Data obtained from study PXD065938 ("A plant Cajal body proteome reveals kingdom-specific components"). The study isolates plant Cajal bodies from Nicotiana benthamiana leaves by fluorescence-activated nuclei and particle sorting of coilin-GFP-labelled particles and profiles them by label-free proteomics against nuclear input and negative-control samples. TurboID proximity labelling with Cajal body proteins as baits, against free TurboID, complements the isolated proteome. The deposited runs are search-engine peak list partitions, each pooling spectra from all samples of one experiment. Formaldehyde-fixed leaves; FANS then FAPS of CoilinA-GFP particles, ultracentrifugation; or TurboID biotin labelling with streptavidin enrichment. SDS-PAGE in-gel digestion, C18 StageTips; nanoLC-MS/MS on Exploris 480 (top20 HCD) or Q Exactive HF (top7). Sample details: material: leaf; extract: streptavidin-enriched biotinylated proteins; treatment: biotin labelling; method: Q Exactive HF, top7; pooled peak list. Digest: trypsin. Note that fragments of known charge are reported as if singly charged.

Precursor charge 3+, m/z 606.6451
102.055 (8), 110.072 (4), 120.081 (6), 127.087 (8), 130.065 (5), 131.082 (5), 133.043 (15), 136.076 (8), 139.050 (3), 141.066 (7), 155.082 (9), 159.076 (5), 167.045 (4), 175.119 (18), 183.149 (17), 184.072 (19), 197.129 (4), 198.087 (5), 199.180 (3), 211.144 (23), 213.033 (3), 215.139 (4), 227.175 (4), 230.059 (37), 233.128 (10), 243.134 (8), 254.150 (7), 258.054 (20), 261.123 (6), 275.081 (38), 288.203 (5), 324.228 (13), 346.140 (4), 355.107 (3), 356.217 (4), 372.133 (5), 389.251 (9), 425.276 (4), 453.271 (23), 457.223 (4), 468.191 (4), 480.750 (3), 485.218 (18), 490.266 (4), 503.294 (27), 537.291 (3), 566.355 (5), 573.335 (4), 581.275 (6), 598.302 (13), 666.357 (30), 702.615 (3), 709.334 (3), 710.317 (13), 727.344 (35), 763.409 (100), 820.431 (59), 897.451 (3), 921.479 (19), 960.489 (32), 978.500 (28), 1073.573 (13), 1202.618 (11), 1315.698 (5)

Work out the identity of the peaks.
ion	m/z
y1	175.119
y2	288.203
y3	389.251
y4	503.294
y5	666.357
y6	763.409
y7	820.431
y8	921.479
y9	978.500
b2	275.081
b3	372.133
b4	485.218
b5	598.302
b6	727.344
b8	897.451
y9-H2O	960.489
y9-H2O^2	480.750
y10-H2O	1073.573
y10-H2O^2	537.291
y11-H2O	1202.618
y12-H2O	1315.698
b2-NH3	258.054
b3-NH3	355.107
b4-NH3	468.191
b5-NH3	581.275
b6-H2O	709.334
b6-NH3	710.317
a1	133.043
a4	457.223
internal-GP-CO	127.087
internal-GT-CO	131.082
internal-GT-H2O	141.066
internal-GP	155.082
internal-GT	159.076
internal-PL-CO	183.149
internal-TI-H2O	197.129
internal-LL-CO	199.180
internal-PL	211.144
internal-TI	215.139
internal-LL	227.175
internal-PY-CO	233.128
internal-LE	243.134
internal-PY	261.123
internal-PLL	324.228
internal-LLE	356.217
internal-PLLE	453.271
internal-PLLEL	566.355
immonium E	102.055
immonium Y	136.076

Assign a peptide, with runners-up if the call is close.
C[+57.0215]NPLLELGTGPYNTIR
Est. probability: 99%

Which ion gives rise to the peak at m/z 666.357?
m/z 666.357, ion y5, the last 5 residues (YNTIR), charge 1+.

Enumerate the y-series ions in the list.
y1, y2, y3, y4, y5, y6, y7, y8 and y9.

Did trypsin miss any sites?
No, none.